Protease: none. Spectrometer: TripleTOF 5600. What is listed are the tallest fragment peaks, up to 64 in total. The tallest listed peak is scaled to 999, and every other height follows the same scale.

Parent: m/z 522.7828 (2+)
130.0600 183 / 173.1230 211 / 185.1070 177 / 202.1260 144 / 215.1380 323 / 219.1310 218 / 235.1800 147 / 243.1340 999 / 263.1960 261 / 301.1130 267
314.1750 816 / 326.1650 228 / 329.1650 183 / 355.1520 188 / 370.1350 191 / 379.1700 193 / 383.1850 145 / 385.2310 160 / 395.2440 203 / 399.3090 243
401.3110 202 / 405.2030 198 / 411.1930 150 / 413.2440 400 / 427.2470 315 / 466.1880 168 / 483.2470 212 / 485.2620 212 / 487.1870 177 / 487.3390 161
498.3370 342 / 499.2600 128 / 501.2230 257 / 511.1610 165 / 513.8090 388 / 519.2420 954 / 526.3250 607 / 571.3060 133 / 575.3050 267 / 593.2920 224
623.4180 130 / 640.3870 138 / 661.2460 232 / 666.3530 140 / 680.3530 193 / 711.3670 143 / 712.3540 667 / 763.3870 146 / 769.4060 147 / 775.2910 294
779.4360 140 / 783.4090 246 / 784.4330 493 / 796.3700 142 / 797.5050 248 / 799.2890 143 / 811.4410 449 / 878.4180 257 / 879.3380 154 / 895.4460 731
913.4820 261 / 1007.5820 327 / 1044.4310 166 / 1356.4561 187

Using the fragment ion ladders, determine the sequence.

Charge 2+ and m/z 522.7828 put the neutral mass of the precursor at 1043.551 Da.

Reading the y ions from the C-terminus, with water plus a proton (19.018) as the start:
y2 219.1310: +200.1132 = a gap that may be L/I + S, or T + V (this step gives no order)
y? 405.2030: +186.0720 = a gap that may be W, or A + D, or E + G (this step gives no order)
y? 519.2420: +114.0390 = N
From the final y ion to the full peptide (MH+): 525.32 = a gap, not read here

The b ions, taken from the N-terminus, build up from a proton (1.007):
b2 243.1340: +242.1267 = a gap that may be E + L/I, or K + N (this step gives no order)
b3 314.1750: +71.0410 = A
b4 427.2470: +113.0720 = L/I
b5 526.3250: +99.0780 = V
b6 640.3870: +114.0620 = N
b? 913.4820: +273.0950 = a gap that may be S + W (this step gives no order)
From the last b ion up to MH+ less water: 113.07 = L/I

Across the two ladders, b 913.4820 to the complement of y 219.1310: 87.05 = S

What the steps support is [242.1267]ALVN[186.0720]SL; they leave the rest open. Mass does not tell L from I, so L stands for either.

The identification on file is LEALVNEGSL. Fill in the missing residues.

The gap of 242.1267 is LE, calculated 242.127.
The gap of 186.0720 is EG, calculated 186.064.
Whole peptide: calculated 1043.550 Da, measured 1043.551.

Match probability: 0.99
Peak identities: 215.1380 a2+, 219.1310 y2+, 243.1340 b2+, 301.1130 int(NEG), 314.1750 b3+, 405.2030 y4+, 413.2440 int(EALV), 427.2470 b4+, 498.3370 a5+, 501.2230 y5-H2O+, 519.2420 y5+, 526.3250 b5+, 640.3870 b6+, 769.4060 b7+, 784.4330 y8-H2O+, 895.4460 b9-H2O+, 913.4820 b9+